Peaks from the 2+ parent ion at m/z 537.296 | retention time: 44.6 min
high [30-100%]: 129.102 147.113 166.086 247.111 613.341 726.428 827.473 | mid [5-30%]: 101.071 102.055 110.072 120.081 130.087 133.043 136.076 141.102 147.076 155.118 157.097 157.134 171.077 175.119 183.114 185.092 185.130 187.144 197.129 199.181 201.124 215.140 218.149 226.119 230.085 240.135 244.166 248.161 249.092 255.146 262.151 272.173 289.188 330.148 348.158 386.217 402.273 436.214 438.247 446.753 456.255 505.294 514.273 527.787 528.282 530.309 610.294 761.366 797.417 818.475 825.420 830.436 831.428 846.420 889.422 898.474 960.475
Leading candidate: VM(ox)TIVQNPR
Confidence: strong, 90%
Formula: C45H80N14O14S
Bond coverage: 7 of 8
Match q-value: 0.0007
Protein: Small ribosomal subunit protein uS13 (DPMN_152535, A0A9D4FJ26)
Measured neutral mass: 1072.577 Da
Order not fixed by the main ion series: V1-M2
Peak assignments: 175.12 (y1), 272.17 (y2), 386.22 (y3), 514.27 (y4), 613.34 (y5), 726.43 (y6), 827.47 (y7), 247.11 (b2), 348.16 (b3), 255.15 (y2-NH3), 183.11 (b2-CH4SO), 330.15 (b3-H2O), 505.29 (p-CH4SO++), 528.28 (p-H2O++), 101.07 (Imm-Q)
Likely interfering peptide: LAQDDELAAK, 2+, precursor 537.28. Ions: 147.11 (y1), 185.13 (b2), 218.15 (y2), 289.19 (y3), 402.27 (y4), 761.37 (y7), 889.42 (y8)

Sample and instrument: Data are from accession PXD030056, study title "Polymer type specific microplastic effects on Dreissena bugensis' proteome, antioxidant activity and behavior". Origin (species): Dreissena rostriformis bugensis. Experimental condition: material: digestive gland. Enzyme used for proteolysis: trypsin. Source instrument: Q Exactive HF-X.